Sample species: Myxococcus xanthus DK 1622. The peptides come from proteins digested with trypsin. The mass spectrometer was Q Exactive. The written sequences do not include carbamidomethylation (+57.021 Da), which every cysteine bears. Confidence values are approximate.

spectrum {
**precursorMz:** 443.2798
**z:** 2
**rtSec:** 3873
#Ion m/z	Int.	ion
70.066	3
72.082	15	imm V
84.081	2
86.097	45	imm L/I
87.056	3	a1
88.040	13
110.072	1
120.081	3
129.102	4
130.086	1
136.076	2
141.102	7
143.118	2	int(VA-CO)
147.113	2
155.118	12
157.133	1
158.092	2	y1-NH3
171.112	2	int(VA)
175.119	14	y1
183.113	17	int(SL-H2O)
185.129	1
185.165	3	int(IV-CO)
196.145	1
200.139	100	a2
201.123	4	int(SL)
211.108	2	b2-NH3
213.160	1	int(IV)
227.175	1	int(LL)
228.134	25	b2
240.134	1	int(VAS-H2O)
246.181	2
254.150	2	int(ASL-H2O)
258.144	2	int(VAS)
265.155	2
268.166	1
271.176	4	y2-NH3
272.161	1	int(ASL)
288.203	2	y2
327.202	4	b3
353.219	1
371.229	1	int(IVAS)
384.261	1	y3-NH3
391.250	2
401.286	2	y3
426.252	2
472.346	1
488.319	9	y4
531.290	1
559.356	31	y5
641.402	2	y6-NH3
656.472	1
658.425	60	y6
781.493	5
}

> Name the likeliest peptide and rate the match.
NIVASLLR
Chance of being right: 99%

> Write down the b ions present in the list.
b2 and b3.

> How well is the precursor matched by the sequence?
Taking 443.2795 as the calculated m/z, the error equals +0.8 ppm.

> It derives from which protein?
Peptidase, M14 family (MXAN_0964, Q1DDP8), residues 303 to 310.